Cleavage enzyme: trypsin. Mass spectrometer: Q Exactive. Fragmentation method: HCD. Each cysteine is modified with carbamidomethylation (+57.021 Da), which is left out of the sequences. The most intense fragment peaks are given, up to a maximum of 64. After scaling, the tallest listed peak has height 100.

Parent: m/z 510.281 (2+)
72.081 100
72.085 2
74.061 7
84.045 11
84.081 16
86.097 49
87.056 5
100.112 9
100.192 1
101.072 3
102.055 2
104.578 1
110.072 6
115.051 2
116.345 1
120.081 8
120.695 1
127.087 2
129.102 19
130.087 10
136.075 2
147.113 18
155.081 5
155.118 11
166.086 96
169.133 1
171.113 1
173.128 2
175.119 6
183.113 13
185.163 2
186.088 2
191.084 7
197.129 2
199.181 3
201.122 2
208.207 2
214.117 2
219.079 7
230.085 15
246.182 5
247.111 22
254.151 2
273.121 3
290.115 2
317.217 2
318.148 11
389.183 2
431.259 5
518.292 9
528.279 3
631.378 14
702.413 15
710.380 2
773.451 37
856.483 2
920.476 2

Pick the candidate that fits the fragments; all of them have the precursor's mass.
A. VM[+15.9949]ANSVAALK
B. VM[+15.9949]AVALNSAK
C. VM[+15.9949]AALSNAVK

Best fit: C

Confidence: 99%
Interpreted peaks:
m/z 72.081: imm V
m/z 86.097: imm L/I
m/z 773.451: y8
m/z 247.111: b2
m/z 129.102: y1-H2O
m/z 147.113: y1
m/z 84.081: imm K-NH3
m/z 702.413: y7
m/z 631.378: y6
m/z 183.113: b2-CH4SO
m/z 318.148: b3
m/z 130.087: y1-NH3
m/z 518.292: y5
m/z 191.084: internal-M[+15.9949]A-CO
m/z 219.079: internal-M[+15.9949]A
m/z 87.056: imm N
m/z 246.182: y2
m/z 431.259: y4
m/z 273.121: internal-SNA
m/z 201.122: internal-LS
m/z 856.483: y9-CH4SO
m/z 254.151: b3-CH4SO
m/z 389.183: b4
m/z 173.128: internal-LS-CO
m/z 920.476: y9
m/z 317.217: y3
m/z 290.115: internal-M[+15.9949]AA
m/z 186.088: internal-NA
m/z 710.380: b8-CH4SO
m/z 171.113: internal-AV